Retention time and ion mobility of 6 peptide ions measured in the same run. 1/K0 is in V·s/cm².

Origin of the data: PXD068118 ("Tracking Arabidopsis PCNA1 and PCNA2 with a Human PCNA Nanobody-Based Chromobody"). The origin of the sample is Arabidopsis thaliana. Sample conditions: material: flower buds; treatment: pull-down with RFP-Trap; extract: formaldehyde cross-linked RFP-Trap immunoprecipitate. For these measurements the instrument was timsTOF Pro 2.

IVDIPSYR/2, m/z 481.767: 32.1 min, 1/K0 0.854
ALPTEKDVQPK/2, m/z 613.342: 15.5 min, 1/K0 0.946
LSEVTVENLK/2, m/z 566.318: 31.1 min, 1/K0 0.889
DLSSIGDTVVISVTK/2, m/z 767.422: 65.9 min, 1/K0 1.042
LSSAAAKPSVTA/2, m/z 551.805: 15.8 min, 1/K0 0.857
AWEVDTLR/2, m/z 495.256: 36.3 min, 1/K0 0.854